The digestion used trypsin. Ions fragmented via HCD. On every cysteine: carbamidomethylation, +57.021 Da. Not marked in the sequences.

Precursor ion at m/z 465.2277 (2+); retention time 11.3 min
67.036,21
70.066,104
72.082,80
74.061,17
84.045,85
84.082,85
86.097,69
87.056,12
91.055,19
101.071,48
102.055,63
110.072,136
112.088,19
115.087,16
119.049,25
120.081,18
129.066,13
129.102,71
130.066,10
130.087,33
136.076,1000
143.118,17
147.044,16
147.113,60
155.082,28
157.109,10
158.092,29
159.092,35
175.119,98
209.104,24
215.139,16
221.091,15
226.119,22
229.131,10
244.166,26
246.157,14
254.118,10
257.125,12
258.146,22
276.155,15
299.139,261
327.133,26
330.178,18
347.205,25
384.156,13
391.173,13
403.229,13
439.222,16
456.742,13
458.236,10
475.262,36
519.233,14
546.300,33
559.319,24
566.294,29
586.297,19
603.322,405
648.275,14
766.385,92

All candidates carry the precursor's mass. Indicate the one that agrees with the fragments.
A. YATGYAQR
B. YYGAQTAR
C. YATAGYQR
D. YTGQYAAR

Choose B, YYGAQTAR.

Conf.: high
Interpreted peaks:
ion	m/z
y1	175.119
y2	246.157
y3	347.205
y4	475.262
y5	546.300
y6	603.322
y7	766.385
b2	327.133
b3	384.156
y1-H2O	157.109
y1-NH3	158.092
y2-NH3	229.131
y3-NH3	330.178
y4-NH3	458.236
y6-NH3	586.297
a2	299.139
int(GA)	129.066
int(YG)	221.091
int(GAQ)	257.125
T immonium	74.061
Q-NH3 immonium	84.045
Q immonium	101.071
R-NH3 immonium	112.088
Y immonium	136.076